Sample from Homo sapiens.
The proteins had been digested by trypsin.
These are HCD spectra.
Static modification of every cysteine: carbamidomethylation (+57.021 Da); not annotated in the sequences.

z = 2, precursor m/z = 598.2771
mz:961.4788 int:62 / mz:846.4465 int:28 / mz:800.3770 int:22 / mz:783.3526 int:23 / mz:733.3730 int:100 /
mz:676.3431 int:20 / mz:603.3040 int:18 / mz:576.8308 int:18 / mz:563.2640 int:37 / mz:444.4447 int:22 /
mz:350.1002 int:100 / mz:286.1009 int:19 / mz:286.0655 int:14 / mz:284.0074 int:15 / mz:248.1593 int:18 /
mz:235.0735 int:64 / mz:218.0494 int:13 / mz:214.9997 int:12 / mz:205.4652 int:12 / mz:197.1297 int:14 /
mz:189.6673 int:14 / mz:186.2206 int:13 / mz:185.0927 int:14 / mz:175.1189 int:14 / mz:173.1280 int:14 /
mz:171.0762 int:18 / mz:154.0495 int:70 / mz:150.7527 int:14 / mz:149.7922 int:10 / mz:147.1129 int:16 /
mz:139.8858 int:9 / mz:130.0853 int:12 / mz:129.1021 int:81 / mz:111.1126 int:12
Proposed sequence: SM[Oxidation]DLGIADETK, probability 0.99
PTMs: oxidation on M2
Intensity explained: 61%
Bond coverage: 7 of 10
Species: Homo sapiens
Order taken from the database: S1-M2, A7-E9
Annotation:
- y_1-H2O, 129.1021
- y_1-NH3, 130.0853
- y_1, 147.1129
- b_2-CH4SO, 171.0762
- b_2, 235.0735
- y_2, 248.1593
- b_3-CH4SO, 286.1009
- b_3, 350.1002
- y_5, 563.2640
- y_6, 676.3431
- y_7, 733.3730
- y_8, 846.4465
- y_9, 961.4788